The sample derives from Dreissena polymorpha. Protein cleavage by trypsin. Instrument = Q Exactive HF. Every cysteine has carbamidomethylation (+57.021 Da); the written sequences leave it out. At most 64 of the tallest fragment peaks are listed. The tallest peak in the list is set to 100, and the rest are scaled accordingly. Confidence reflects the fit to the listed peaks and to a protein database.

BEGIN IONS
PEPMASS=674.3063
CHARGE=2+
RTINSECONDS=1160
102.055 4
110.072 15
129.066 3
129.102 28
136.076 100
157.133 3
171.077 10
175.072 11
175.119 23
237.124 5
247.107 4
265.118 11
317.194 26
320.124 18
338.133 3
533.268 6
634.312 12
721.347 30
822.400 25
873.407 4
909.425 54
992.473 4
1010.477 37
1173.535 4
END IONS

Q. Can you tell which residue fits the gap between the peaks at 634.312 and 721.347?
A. The peaks are 87.035 apart, matching serine (S) with residue mass 87.032.

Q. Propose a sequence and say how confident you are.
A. SSYTSTSTTDAAR
Conf.: 99%

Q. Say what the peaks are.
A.
136.076,imm(Y)
175.072,b(2)
175.119,y(1)
237.124,int. YT-CO
247.107,int. YT-H2O
265.118,int. YT
317.194,y(3)
320.124,b(3)-H2O
338.133,b(3)
533.268,y(5)
634.312,y(6)
721.347,y(7)
822.400,y(8)
909.425,y(9)
992.473,y(10)-H2O
1010.477,y(10)
1173.535,y(11)

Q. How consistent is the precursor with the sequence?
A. Expected m/z 674.3048; deviation +2.3 ppm.

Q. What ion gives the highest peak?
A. The ion at m/z 136.076 is imm(Y), corresponding to the immonium ion of tyrosine.

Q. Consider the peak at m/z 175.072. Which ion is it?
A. m/z 175.072 is assigned as b(2), that is, the first 2 residues (SS), charge 1+.

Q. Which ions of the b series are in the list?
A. b2 and b3.